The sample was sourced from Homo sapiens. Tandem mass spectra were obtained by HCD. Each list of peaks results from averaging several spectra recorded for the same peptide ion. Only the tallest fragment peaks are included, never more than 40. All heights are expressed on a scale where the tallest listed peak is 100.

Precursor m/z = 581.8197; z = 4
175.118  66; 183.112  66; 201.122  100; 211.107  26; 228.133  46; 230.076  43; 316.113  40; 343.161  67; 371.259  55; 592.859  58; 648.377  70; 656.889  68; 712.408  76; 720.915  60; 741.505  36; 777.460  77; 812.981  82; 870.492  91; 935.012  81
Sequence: LNDLEDALQQAKEDLARLLR
Confidence: near certain
Mods: none | Chemical formula: C99H170N30O34 | Intensity explained: 86% | Bonds covered: 11 of 19 | Taxon: Homo sapiens
Labelled peaks: 870.492 (y15^2) | 812.981 (y14^2) | 935.012 (y16^2) | 777.460 (y13^2) | 712.408 (y12-17^2) | 648.377 (y11-17^2) | 656.889 (y11^2) | 343.161 (b3) | 175.118 (y1) | 720.915 (y12^2) | 592.859 (y10^2) | 371.259 (y6^2) | 228.133 (b2) | 230.076 (internal ND) | 316.113 (internal EDA) | 741.505 (y6) | 211.107 (b2-17)